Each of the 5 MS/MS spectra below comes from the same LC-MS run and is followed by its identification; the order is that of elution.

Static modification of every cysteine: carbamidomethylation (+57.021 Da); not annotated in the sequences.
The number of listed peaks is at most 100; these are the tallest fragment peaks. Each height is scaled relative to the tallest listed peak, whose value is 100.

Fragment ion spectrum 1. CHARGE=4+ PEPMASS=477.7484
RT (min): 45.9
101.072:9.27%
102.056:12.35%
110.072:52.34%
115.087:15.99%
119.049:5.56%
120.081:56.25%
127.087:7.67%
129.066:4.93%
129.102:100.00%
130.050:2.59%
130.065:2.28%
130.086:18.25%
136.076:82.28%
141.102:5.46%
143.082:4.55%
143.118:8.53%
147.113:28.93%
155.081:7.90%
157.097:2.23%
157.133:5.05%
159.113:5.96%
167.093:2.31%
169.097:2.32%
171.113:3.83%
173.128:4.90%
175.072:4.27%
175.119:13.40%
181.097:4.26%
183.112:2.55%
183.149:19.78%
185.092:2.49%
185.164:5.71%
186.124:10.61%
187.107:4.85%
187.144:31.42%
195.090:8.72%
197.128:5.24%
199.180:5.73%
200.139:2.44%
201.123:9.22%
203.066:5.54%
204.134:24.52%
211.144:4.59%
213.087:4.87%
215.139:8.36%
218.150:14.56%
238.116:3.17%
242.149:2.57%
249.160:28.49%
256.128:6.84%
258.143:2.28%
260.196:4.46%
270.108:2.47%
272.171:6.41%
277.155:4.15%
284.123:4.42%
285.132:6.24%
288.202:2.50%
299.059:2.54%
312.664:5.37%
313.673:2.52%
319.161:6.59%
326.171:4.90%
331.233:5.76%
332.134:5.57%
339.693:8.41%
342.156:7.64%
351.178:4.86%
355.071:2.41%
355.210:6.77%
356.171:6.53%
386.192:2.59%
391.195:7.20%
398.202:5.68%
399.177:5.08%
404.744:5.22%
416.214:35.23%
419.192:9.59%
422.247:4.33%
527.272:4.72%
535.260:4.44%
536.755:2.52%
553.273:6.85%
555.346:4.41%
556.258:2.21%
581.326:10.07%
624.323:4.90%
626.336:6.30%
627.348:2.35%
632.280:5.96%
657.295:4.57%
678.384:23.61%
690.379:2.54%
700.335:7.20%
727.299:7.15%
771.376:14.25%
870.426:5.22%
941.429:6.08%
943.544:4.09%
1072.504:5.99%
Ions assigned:
147.11  y1 +K
204.13  y2 +G
319.16  y3 +D
416.21  y4 +P
553.27  y5 +H
700.34  y6 +F
771.38  y7 +A
386.19  y7++
1072.50  y10 +N[Deamidated]SV
536.76  y10++
422.25  b4
626.34  b6 +FG
313.67  b6++
129.10  y1-H2O
130.09  y1-NH3
186.12  y2-H2O
187.11  y2-NH3
398.20  y4-H2O
535.26  y5-H2O
342.16  y6-NH3++
211.14  b2-NH3
258.14  internal SVA
270.11  internal PDG
326.17  internal PIN[Deamidated]
356.17  internal AFH
399.18  internal GHFG
110.07  H immonium
120.08  F immonium
Possible identities:
1) VKGHFGPIN[Deamidated]SVAFHPDGK, 0.99

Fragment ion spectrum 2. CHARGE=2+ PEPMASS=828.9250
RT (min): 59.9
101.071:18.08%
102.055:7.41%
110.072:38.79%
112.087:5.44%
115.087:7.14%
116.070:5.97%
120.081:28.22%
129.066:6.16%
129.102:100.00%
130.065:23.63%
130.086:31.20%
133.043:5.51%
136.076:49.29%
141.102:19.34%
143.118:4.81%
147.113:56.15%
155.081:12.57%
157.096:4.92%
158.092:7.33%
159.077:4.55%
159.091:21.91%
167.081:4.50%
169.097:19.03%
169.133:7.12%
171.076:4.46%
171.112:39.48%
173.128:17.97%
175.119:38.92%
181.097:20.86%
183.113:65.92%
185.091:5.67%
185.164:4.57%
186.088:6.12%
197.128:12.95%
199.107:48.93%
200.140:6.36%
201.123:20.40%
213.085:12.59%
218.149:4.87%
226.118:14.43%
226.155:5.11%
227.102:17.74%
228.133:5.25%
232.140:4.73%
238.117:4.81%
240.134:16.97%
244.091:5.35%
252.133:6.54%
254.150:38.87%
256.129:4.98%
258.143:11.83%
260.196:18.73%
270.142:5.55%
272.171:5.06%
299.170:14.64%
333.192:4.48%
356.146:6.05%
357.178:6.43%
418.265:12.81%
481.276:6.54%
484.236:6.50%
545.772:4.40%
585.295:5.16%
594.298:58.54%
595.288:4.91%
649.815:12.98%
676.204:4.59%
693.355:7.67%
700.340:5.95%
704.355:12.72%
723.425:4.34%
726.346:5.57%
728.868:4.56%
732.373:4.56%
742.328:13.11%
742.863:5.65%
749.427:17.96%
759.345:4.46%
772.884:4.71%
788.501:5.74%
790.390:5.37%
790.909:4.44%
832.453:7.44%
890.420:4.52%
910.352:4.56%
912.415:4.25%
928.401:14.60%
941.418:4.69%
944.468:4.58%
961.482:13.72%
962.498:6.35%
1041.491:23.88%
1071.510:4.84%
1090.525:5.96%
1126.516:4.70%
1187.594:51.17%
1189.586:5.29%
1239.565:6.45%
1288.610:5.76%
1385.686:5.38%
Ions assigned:
147.11  y1 +K
260.20  y2 +I
704.36  y5 +EEW
832.45  y6 +K
961.48  y7 +E
1090.53  y8 +E
545.77  y8++
1187.59  y9 +P
594.30  y9++
1385.69  y11 +PT
693.36  y11++
728.87  y12++ +A
201.12  b2 +IS
129.10  y1-H2O
130.09  y1-NH3
944.47  y7-NH3
585.30  y9-H2O++
183.11  b2-H2O
254.15  b3-H2O
173.13  a2
238.12  internal SAP-H2O
252.13  internal APT-H2O
256.13  internal SAP
270.14  internal APT
356.15  internal PEE
357.18  internal SAPT
484.24  internal PEEK
102.06  E immonium
159.09  W immonium
Possible identities:
1) ISAPTPEEKEEWIK, 0.99

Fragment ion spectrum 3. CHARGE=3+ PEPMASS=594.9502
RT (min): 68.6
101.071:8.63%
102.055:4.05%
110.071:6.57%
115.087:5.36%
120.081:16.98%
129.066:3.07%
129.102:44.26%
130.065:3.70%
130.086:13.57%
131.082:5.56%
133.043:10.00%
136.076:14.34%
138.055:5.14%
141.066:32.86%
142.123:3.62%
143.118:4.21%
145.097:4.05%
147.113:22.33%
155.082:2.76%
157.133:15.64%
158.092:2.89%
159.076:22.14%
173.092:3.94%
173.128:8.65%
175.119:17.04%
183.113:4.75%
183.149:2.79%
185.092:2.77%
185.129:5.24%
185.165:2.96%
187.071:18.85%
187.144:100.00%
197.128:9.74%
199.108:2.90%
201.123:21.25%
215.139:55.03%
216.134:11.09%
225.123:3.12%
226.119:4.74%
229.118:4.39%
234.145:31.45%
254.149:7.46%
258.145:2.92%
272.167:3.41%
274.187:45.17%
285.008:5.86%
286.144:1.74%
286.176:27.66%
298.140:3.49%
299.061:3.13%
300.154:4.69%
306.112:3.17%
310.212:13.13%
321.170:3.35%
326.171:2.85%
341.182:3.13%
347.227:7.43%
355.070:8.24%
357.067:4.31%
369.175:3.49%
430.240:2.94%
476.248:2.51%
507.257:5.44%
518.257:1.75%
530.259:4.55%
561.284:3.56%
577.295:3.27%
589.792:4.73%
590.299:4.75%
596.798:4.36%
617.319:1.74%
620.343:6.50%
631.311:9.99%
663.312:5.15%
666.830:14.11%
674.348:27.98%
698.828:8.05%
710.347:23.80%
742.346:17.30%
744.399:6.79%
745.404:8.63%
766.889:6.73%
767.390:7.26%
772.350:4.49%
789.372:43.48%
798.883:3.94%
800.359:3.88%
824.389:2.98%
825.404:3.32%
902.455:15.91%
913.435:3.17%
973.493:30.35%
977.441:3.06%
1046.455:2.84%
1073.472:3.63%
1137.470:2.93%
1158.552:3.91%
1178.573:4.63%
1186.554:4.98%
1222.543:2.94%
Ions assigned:
147.11  y1 +K
234.15  y2 +S
347.23  y3 +L
507.26  y4 +C
620.34  y5 +L
1178.57  y10
589.79  y10++
663.31  y11++ +M[Oxidation]
698.83  y12++ +A
742.35  y13++ +S
798.88  y14++ +L
187.07  b2 +AD
300.15  b3 +L
129.10  y1-H2O
130.09  y1-NH3
216.13  y2-H2O
631.31  y11-CH4SO++
666.83  y12-CH4SO++
710.35  y13-CH4SO++
766.89  y14-CH4SO++
369.18  b4-H2O
159.08  a2
102.06  E immonium
133.04  C(cam) immonium
590.30  y10++ isotope
767.39  y14-CH4SO++ isotope
Possible identities:
1) ADLSAM[Oxidation]SAERDLCLSK, 0.99

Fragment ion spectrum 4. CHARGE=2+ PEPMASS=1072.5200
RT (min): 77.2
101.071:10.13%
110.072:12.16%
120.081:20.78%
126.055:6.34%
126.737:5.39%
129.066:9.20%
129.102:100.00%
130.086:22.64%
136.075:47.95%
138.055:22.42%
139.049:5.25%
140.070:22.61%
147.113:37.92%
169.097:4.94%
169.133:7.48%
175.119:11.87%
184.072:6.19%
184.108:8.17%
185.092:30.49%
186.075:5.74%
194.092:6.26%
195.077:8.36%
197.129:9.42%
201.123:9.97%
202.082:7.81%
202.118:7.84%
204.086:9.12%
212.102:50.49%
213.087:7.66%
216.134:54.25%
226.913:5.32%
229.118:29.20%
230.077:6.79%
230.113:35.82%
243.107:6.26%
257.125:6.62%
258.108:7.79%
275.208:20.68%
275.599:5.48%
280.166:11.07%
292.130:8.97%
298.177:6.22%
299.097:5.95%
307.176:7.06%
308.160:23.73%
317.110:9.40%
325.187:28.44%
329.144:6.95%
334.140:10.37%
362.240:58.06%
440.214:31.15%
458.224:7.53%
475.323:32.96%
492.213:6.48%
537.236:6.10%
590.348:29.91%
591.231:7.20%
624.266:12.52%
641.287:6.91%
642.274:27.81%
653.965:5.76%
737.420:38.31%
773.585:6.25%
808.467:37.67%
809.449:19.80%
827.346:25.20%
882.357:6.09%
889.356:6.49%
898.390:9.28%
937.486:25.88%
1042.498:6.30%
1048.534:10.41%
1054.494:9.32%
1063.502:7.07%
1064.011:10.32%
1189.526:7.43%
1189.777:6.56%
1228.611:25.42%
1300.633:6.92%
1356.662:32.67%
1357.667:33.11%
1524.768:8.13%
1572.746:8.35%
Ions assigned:
147.11  y1 +K
275.21  y2 +K
362.24  y3 +S
475.32  y4 +I
590.35  y5 +D
737.42  y6 +F
808.47  y7 +A
937.49  y8 +E
1228.61  y10 +YQ
1356.66  y12 +GA
230.11  b2 +QT
458.22  b4 +ID
129.10  y1-H2O
130.09  y1-NH3
1048.53  y9-NH3
212.10  b2-H2O
213.09  b2-NH3
325.19  b3-H2O
440.21  b4-H2O
641.29  b6-H2O
642.27  b6-NH3
827.35  b8-NH3
898.39  b9-NH3
1189.53  b11-NH3
101.07  a1
202.12  a2
1063.50  precursor-NH3++
129.07  internal GA
184.07  internal NS-H2O
201.12  internal IS
202.08  internal NS
216.13  internal SK
229.12  internal ID
230.08  internal DN
257.13  internal QGA
258.11  internal QE
292.13  internal YQ
299.10  internal DNS-H2O
317.11  internal DNS
329.14  internal QEA
334.14  internal AFD
120.08  F immonium
136.08  Y immonium
1064.01  precursor-NH3++ isotope
1357.67  y12 isotope
Possible identities:
1) QTIDNSQGAYQEAFDISKK selected as M+1, 0.90

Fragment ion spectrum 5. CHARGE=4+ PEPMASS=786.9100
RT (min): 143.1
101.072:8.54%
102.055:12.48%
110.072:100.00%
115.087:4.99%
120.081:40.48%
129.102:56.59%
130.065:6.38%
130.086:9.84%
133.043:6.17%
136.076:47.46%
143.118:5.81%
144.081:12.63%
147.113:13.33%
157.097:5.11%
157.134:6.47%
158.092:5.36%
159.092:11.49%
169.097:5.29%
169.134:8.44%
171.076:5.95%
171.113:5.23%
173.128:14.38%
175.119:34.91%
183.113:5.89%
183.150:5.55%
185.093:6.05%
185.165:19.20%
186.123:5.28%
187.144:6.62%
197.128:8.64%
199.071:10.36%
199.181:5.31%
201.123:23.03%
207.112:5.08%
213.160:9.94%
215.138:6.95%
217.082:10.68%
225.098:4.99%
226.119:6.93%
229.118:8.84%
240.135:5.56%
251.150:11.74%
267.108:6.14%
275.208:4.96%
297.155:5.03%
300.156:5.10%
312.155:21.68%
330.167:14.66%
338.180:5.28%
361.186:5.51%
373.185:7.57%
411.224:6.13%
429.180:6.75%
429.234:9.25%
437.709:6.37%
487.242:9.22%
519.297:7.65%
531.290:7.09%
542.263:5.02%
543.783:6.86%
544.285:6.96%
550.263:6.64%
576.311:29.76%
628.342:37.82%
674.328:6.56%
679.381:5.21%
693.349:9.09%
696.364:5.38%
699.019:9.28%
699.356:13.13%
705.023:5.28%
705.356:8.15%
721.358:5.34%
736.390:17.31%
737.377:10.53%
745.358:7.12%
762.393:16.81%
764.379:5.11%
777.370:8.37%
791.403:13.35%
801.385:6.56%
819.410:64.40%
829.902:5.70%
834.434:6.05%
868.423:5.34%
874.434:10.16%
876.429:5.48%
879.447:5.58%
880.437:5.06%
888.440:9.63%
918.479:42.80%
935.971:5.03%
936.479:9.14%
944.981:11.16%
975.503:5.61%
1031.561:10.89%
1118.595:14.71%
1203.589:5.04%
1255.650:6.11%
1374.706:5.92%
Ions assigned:
175.12  y1 +R
576.31  y6
762.39  y7 +W
819.41  y8 +G
918.48  y9 +V
1031.56  y10 +I
1118.60  y11 +S
1255.65  y12 +H
217.08  b2 +ES
330.17  b3 +I
429.23  b4 +V
679.38  b6 +LH
736.39  b7 +G
888.44  b16++
944.98  b17++ +L
705.02  b19+++ +HS
158.09  y1-NH3
745.36  y7-NH3
373.19  y7-NH3++
199.07  b2-H2O
312.16  b3-H2O
411.22  b4-H2O
699.36  b13-H2O++
829.90  b15-H2O++
935.97  b17-H2O++
936.48  b17-NH3++
102.06  a1
129.10  internal VG-CO
157.10  internal VG
173.13  internal SI-CO
183.11  internal SI-H2O
185.17  internal IV-CO
187.14  internal TL-CO
197.13  internal TL-H2O
201.12  internal SI
213.16  internal IV
215.14  internal TL
225.10  internal HS
251.15  internal LH
267.11  internal EH
338.18  internal LHS
101.07  Q immonium
110.07  H immonium
133.04  C(cam) immonium
159.09  W immonium
705.36  b19+++ isotope
Possible identities:
1) ESIVLHGATLQEHTCVLHSIVGWGSTVGR selected as M+1, 0.90

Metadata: The sample analysed here came from Homo sapiens. The study maps proteome changes in primary human peripheral blood mononuclear cells upon inflammatory stimulation and subsequent dexamethasone treatment. This dataset holds the cytoplasmic protein fraction of untreated control cells from three donors, each analysed as four subsamples with two runs each. The sample: material: peripheral blood mononuclear cells; treatment: untreated control; extract: cytoplasmic proteins; method: LC-MS/MS, Q Exactive. Proteolytic enzyme: trypsin. Note that fragmentation was by HCD.